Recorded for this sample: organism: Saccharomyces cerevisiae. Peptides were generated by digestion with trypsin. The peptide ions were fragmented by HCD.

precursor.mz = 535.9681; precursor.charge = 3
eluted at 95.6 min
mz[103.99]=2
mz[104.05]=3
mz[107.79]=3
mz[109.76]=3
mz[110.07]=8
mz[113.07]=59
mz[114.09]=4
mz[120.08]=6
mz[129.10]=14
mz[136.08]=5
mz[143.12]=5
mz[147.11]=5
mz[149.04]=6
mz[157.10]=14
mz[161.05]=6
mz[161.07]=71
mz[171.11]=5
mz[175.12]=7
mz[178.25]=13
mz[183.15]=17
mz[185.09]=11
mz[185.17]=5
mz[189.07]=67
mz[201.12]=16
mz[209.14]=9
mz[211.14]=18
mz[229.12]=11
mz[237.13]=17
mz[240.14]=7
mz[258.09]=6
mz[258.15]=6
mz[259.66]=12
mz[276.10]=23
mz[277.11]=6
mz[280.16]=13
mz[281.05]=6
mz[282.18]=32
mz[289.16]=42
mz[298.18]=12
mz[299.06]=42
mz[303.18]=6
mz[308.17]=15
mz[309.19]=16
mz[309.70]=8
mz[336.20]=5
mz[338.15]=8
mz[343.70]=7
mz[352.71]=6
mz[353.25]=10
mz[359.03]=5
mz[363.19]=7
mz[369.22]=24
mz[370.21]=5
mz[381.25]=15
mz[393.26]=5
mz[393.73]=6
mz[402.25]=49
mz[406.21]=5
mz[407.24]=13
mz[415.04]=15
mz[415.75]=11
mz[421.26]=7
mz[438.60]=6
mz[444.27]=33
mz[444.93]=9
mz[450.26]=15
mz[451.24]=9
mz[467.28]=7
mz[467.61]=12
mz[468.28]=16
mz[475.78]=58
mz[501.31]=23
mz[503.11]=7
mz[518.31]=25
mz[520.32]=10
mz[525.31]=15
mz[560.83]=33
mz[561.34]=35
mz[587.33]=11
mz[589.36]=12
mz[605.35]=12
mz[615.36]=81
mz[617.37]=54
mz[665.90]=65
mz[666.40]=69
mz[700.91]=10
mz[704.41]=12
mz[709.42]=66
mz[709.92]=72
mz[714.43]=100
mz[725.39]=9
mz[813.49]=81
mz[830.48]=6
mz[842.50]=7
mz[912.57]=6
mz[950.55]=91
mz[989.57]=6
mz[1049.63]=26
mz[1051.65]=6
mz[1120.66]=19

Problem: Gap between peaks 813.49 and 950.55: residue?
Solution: For a gap of 137.06, the match is histidine (H), with residue mass 137.06.

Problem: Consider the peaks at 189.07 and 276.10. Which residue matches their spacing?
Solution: Spacing 87.03 -> serine (S), residue mass 87.03.

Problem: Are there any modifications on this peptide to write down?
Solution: No, none.

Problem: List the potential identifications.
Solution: GMSPLAVHVVNVLGGR [0.99]

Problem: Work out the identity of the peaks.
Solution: imm(M) 104.05 | imm(H) 110.07 | int. AV-CO 143.12 | int. SP-CO 157.10 | a2 161.07 | int. AV 171.11 | y1 175.12 | int. PL-CO 183.15 | int. SP 185.09 | b2 189.07 | int. VH-CO 209.14 | int. PL 211.14 | int. VH 237.13 | b3-H2O 258.09 | b3 276.10 | int. SPL-H2O 280.16 | int. PLA 282.18 | y3 289.16 | int. SPL 298.18 | int. AVH 308.17 | int. VHV 336.20 | int. SPLA 369.22 | int. PLAV 381.25 | y4 402.25 | int. LAVH 421.26 | y13^3 444.27 | y9^2 475.78 | y5 501.31 | int. PLAVH 518.31 | y10^2 525.31 | y11^2 560.83 | y11^2 M+1 561.34 | y6 615.36 | y12^2 617.37 | y13^2 665.90 | y13^2 M+1 666.40 | y14-NH3^2 700.91 | y14^2 709.42 | y14^2 M+1 709.92 | y7 714.43 | y8 813.49 | y9 950.55 | y10 1049.63 | y11 1120.66